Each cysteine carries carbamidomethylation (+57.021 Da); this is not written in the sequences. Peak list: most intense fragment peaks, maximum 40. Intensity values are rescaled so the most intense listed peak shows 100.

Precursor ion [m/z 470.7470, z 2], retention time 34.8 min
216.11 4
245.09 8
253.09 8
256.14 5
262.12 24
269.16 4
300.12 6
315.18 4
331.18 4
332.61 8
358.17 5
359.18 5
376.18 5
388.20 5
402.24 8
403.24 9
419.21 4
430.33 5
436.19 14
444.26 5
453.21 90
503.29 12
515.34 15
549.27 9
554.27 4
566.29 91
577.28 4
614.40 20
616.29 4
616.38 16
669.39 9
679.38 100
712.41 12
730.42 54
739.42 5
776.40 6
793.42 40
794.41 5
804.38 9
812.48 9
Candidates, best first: {"FNLLYDR": "98%"}
Theoretical neutral mass: 939.4814 Da
Precursor mass error: -2.1 ppm
Backbone bonds with an ion: 4 of 6
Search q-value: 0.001
Cleavage: one end was not made by the enzyme
Order taken from the database: Y5-R7
Peak annotations:
- b2-NH3, 245.09
- b2, 262.12
- y5-H2O++, 331.18
- b3-NH3, 358.17
- y6-H2O++, 388.20
- y3, 453.21
- y4-NH3, 549.27
- y4, 566.29
- y5, 679.38
- y6-NH3, 776.40
- y6, 793.42

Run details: This one is from Caulobacter vibrioides NA1000. Recorded for this sample: strain: NA1000; medium: PYE. The protease used was trypsin. MS used: timsTOF Pro.